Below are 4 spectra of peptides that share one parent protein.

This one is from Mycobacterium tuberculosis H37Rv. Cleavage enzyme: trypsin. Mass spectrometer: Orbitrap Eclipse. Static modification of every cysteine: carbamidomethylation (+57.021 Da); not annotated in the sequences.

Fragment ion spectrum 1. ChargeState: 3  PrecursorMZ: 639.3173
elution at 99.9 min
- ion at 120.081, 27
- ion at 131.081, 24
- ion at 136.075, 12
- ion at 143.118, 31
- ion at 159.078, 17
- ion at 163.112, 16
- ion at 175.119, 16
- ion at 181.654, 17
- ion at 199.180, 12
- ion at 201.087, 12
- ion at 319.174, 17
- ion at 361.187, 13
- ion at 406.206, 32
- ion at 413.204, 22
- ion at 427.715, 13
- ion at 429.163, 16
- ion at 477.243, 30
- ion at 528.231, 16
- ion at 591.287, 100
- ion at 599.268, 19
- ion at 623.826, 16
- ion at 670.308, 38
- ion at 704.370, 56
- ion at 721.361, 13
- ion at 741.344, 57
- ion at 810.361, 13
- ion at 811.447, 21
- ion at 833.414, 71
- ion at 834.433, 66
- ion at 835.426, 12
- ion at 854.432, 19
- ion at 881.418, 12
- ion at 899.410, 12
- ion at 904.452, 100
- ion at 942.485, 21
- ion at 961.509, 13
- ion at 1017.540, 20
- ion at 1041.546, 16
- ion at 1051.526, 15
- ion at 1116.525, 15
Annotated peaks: 131.081: a(2), 159.078: b(2), 175.119: y(1), 201.087: AE internal, 319.174: y(3), 406.206: y(4), 429.163: PSDE internal, 477.243: y(5), 528.231: PSDEV internal, 591.287: y(6), 599.268: PSDEVA internal, 704.370: y(7), 810.361: b(9)-H2O, 833.414: y(8), 899.410: b(10), 904.452: y(9), 1017.540: y(10)
Proposed peptides:
1) SAPSDEVAAAIAELNASGSR: 99%

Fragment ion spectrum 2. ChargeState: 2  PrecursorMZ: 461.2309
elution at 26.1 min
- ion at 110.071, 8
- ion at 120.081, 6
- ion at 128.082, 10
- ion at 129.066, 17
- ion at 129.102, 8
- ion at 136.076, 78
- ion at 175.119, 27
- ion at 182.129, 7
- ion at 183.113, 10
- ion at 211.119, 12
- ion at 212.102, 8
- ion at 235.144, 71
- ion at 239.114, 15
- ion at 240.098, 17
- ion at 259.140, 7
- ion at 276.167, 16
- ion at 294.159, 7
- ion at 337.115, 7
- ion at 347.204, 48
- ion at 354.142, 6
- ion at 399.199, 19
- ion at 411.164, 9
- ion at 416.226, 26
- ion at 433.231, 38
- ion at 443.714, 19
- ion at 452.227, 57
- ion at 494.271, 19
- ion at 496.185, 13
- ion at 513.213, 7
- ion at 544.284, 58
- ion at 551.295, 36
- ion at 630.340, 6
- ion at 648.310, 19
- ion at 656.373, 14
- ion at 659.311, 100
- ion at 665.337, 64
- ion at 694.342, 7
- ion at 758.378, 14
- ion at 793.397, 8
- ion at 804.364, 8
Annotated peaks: 120.081: immonium F, 175.119: y(1), 239.114: b(2)-H2O, 240.098: b(2)-NH3, 259.140: y(2)-NH3, 276.167: y(2), 347.204: y(3), 354.142: b(3)-NH3, 411.164: b(4)-NH3, 452.227: prec-H2O^2, 494.271: y(4), 551.295: y(5), 648.310: y(6)-NH3, 665.337: y(6), 793.397: y(7)
Proposed peptides:
1) QQNGFATR: 99%
Likely co-fragmented peptide: YVDGAPGSR (2+), giving 416.226: y(4), 544.284: y(6), 659.311: y(7), 758.378: y(8)

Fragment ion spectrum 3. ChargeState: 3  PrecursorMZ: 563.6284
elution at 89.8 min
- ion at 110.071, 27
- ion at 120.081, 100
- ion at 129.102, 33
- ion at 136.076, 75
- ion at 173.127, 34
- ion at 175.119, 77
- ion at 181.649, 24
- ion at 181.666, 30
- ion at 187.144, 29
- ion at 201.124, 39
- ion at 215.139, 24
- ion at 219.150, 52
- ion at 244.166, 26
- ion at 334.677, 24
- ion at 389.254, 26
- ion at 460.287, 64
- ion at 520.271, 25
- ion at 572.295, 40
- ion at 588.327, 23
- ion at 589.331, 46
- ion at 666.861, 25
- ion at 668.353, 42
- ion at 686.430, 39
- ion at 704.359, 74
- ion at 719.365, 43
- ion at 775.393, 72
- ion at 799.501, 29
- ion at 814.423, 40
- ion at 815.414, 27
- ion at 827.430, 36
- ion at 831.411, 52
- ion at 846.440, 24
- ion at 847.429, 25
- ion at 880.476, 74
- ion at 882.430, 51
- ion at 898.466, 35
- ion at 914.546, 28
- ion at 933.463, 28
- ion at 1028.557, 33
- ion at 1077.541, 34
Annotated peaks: 175.119: y(1), 187.144: a(2), 215.139: b(2), 389.254: y(3), 460.287: y(4), 572.295: b(5), 589.331: y(5), 704.359: y(6), 775.393: y(7), 846.440: y(8), 933.463: y(9)
Proposed peptides:
1) ITDLELASAADEATLR: 99%

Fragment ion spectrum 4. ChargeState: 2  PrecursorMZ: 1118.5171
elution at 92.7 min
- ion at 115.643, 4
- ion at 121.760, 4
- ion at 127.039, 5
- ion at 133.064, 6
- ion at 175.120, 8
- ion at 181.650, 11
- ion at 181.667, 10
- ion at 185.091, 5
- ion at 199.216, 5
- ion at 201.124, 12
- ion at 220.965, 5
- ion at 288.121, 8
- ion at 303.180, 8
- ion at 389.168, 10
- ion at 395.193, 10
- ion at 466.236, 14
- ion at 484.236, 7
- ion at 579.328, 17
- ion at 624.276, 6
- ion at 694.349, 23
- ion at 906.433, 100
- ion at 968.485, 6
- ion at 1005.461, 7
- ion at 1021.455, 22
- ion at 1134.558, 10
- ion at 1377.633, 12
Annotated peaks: 175.120: y(1), 201.124: a(2), 288.121: TAD internal, 303.180: y(2), 389.168: TTAD internal, 466.236: y(3), 484.236: b(5)-H2O, 579.328: y(4), 694.349: y(5), 906.433: y(7), 1021.455: y(8), 1134.558: y(9), 1377.633: y(11)
Proposed peptides:
1) EVTTADLEDQLDPDDLYQR: 99%

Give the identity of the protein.
Phenolphthiocerol/phthiocerol polyketide synthase subunit C (ppsC, P96202).